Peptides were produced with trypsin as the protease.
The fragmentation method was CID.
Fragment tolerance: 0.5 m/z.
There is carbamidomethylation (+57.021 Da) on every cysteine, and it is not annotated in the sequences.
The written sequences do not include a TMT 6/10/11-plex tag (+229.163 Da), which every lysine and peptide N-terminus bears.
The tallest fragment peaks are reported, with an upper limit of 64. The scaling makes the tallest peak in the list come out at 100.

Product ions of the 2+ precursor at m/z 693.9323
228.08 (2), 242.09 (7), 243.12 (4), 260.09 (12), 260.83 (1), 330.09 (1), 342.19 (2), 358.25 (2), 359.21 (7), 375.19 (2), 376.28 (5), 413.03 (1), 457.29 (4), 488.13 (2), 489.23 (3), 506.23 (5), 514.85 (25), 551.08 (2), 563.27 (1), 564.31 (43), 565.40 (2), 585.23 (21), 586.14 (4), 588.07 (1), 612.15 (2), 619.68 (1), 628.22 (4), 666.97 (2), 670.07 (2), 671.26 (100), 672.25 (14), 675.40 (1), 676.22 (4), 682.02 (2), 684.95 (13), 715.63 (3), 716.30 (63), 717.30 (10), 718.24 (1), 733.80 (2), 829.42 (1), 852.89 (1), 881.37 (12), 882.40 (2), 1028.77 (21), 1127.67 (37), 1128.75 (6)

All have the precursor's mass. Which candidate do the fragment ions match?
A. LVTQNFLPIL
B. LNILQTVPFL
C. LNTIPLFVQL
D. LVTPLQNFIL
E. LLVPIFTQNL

C, peptide LNTIPLFVQL. b and y ions matched to peaks: 3 for A, 2 for B, 11 for C, 2 for D and 0 for E.

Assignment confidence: firm, 99%
Interpreted peaks: y(2)-H2O = 242.09; y(2) = 260.09; y(3) = 359.21; b(2) = 457.29; y(4)-H2O = 488.13; y(4)-NH3 = 489.23; y(4) = 506.23; b(4) = 671.26; b(4) M+1 = 672.25; p-H2O^2+ = 684.95; y(6) = 716.30; y(6) M+1 = 717.30; b(6) = 881.37; b(6) M+1 = 882.40; b(7) = 1028.77; b(8) = 1127.67; b(8) M+1 = 1128.75